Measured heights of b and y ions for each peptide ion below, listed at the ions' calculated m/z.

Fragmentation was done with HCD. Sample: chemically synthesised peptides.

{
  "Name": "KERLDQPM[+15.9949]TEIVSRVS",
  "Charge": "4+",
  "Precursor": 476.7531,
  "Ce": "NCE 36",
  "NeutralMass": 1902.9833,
  "peaks": [[106.050,22,"y1"],[205.118,2,"y2"],[258.145,2,"b2"],[274.164,6,"y5++"],[321.682,3,"b5++"],[338.839,2,"b8+++"],[361.219,5,"y3"],[372.522,2,"b9+++"],[385.711,26,"b6++"],[434.238,21,"b7++"],[448.251,84,"y4"],[507.755,22,"b8++"],[547.320,100,"y5"],[558.279,21,"b9++"],[567.795,5,"y10++"],[622.801,24,"b10++"],[642.357,10,"b5"],[660.404,51,"y6"],[679.343,3,"b11++"],[770.416,18,"b6"],[789.446,4,"y7"],[890.494,2,"y8"]]
}

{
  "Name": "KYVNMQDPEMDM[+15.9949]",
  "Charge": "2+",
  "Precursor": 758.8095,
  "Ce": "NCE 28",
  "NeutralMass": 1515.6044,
  "peaks": [[166.053,100,"y1"],[281.080,92,"y2"],[391.234,17,"b3"],[412.121,33,"y3"],[638.216,52,"y5"],[753.243,14,"y6"],[764.376,13,"b6"],[879.403,64,"b7"],[1105.498,29,"b9"],[1236.539,22,"b10"]]
}

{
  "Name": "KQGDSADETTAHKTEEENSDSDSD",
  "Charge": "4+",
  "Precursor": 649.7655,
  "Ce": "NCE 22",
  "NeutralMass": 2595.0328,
  "peaks": [[134.045,26,"y1"],[221.077,29,"y2"],[336.104,2,"y3"],[423.136,2,"y4"],[619.941,2,"b17+++"],[657.956,3,"b18+++"],[686.966,3,"b19+++"],[725.309,26,"b20+++"],[754.319,16,"b21+++"],[792.662,100,"b22+++"],[821.672,38,"b23+++"]]
}

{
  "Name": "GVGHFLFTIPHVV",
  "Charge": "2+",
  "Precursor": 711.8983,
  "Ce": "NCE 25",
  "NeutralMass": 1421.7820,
  "peaks": [[118.086,1,"y1"],[157.097,1,"b2"],[217.155,4,"y2"],[351.178,21,"b4"],[354.214,9,"y3"],[451.266,100,"y4"],[486.769,1,"b9++"],[498.246,23,"b5"],[535.295,3,"b10++"],[564.350,10,"y5"],[603.825,99,"b11++"],[605.343,11,"y10++"],[611.330,21,"b6"],[633.853,19,"y11++"],[653.359,87,"b12++"],[665.398,8,"y6"],[683.388,2,"y12++"],[758.398,11,"b7"],[812.466,17,"y7"],[859.446,10,"b8"],[925.551,17,"y8"],[972.530,52,"b9"],[1069.583,6,"b10"],[1072.619,14,"y9"],[1206.642,2,"b11"]]
}

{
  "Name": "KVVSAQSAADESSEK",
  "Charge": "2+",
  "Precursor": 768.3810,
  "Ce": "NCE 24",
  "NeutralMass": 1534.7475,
  "peaks": [[147.113,19,"y1"],[228.171,37,"b2"],[276.155,10,"y2"],[327.239,39,"b3"],[414.271,8,"b4"],[450.219,19,"y4"],[485.308,29,"b5"],[579.262,53,"y5"],[613.367,27,"b6"],[654.799,20,"y13++"],[694.289,9,"y6"],[700.399,19,"b7"],[704.334,21,"y14++"],[765.326,29,"y7"],[771.436,11,"b8"],[836.363,32,"y8"],[842.473,9,"b9"],[923.395,45,"y9"],[957.500,45,"b10"],[1051.454,36,"y10"],[1086.543,11,"b11"],[1122.491,44,"y11"],[1209.523,87,"y12"],[1308.591,100,"y13"],[1389.649,11,"b14"],[1407.660,30,"y14"]]
}

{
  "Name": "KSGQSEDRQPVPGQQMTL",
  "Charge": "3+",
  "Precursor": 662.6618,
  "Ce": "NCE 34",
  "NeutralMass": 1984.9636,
  "peaks": [[132.102,22,"y1"],[216.134,3,"b2"],[233.150,43,"y2"],[444.712,4,"b8++"],[492.249,2,"y4"],[508.741,15,"b9++"],[557.268,14,"b10++"],[606.802,100,"b11++"],[617.289,2,"b6"],[655.328,6,"b12++"],[683.839,16,"b13++"],[732.316,3,"b7"],[747.868,36,"b14++"],[774.381,11,"y7"],[811.898,39,"b15++"],[873.450,3,"y8"],[877.418,7,"b16++"],[888.417,4,"b8"],[1016.476,3,"b9"],[1212.597,17,"b11"],[1494.729,2,"b14"]]
}

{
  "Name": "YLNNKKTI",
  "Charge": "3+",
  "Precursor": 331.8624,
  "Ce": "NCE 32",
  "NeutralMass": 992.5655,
  "peaks": [[132.102,81,"y1"],[233.150,49,"y2"],[359.216,100,"y6++"],[361.245,53,"y3"],[415.758,49,"y7++"],[489.340,52,"y4"],[603.382,43,"y5"],[717.425,72,"y6"]]
}

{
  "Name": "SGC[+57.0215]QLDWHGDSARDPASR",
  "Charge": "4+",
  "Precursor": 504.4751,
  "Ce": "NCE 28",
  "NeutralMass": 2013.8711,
  "peaks": [[145.061,35,"b2"],[175.119,12,"y1"],[305.091,24,"b3"],[390.187,32,"y11+++"],[430.241,52,"y4"],[452.213,85,"y12+++"],[490.555,63,"y13+++"],[516.247,65,"y10++"],[528.250,85,"y14+++"],[570.936,70,"y15+++"],[584.776,34,"y11++"],[624.280,100,"y16+++"],[643.287,59,"y17+++"],[677.816,26,"y12++"],[735.329,41,"y13++"],[791.871,24,"y14++"],[855.901,7,"y15++"]]
}

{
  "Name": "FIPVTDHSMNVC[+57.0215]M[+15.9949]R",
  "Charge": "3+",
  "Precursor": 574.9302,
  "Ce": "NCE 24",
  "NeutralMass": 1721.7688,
  "peaks": [[175.119,1,"y1"],[261.160,10,"b2"],[291.130,1,"y4++"],[348.152,1,"y5++"],[457.188,1,"y7++"],[482.185,1,"y3"],[525.718,1,"y8++"],[581.253,1,"y4"],[583.231,1,"y9++"],[633.755,9,"y10++"],[683.289,4,"y11++"],[695.296,2,"y5"],[731.815,100,"y12++"],[788.357,1,"y13++"],[826.337,1,"y6"],[913.369,1,"y7"],[1050.428,1,"y8"],[1165.455,1,"y9"],[1266.502,1,"y10"]]
}

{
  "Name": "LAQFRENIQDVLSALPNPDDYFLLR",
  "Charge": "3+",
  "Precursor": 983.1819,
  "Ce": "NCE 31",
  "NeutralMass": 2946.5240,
  "peaks": [[175.119,7,"y1"],[185.128,4,"b2"],[288.203,3,"y2"],[313.187,4,"b3"],[401.287,2,"y3"],[519.766,4,"y8++"],[548.355,3,"y4"],[550.796,5,"b9++"],[576.788,1,"y9++"],[608.309,54,"b10++"],[616.357,2,"b5"],[625.314,12,"y10++"],[657.844,21,"b11++"],[681.856,4,"y11++"],[711.419,10,"y5"],[714.386,4,"b12++"],[757.902,4,"b13++"],[793.420,1,"b14++"],[826.446,7,"y6"],[859.442,4,"b7"],[898.489,2,"b16++"],[941.473,2,"y7"],[955.510,3,"b17++"],[972.526,12,"b8"],[1038.526,23,"y8"],[1100.585,6,"b9"],[1152.568,6,"y9"],[1215.612,13,"b10"],[1249.621,100,"y10"],[1314.680,6,"b11"],[1362.705,9,"y11"],[1427.764,2,"b12"],[1433.742,4,"y12"],[1520.774,4,"y13"],[1585.833,4,"b14"],[1698.917,6,"b15"]]
}